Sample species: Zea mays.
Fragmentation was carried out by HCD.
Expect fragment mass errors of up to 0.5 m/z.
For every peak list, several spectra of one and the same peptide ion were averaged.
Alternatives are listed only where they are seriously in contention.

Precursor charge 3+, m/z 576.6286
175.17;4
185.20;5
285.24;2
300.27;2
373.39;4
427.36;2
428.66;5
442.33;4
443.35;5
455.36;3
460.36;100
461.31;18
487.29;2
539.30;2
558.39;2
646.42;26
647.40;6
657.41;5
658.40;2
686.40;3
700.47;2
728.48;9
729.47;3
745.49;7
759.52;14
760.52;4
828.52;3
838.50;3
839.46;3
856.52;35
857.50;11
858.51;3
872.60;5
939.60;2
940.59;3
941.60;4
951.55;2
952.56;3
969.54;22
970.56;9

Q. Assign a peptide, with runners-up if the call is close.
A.
1) GLFHSDAQLLADPSTR | 99%

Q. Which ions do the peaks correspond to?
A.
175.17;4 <y1>
185.20;5 <?>
285.24;2 <?>
300.27;2 <?>
373.39;4 <?>
427.36;2 <?>
428.66;5 <?>
442.33;4 <y4-H2O>
443.35;5 <y4-NH3>
455.36;3 <b4>
460.36;100 <y4>
461.31;18 <y4 isotope>
487.29;2 <?>
539.30;2 <?>
558.39;2 <y5-NH3>
646.42;26 <y6>
647.40;6 <y6 isotope>
657.41;5 <b6>
658.40;2 <b6 isotope>
686.40;3 <?>
700.47;2 <?>
728.48;9 <b7>
729.47;3 <b7 isotope>
745.49;7 <?>
759.52;14 <y7>
760.52;4 <y7 isotope>
828.52;3 <?>
838.50;3 <b8-H2O>
839.46;3 <?>
856.52;35 <b8>
857.50;11 <b8 isotope>
858.51;3 <?>
872.60;5 <y8>
939.60;2 <?>
940.59;3 <?>
941.60;4 <?>
951.55;2 <b9-H2O>
952.56;3 <b9-NH3>
969.54;22 <b9>
970.56;9 <b9 isotope>

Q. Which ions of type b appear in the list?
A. b4, b6, b7, b8 and b9.

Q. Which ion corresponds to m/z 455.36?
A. The peak at m/z 455.36 is assigned to b4, which represents the first 4 residues (GLFH), charge 1+.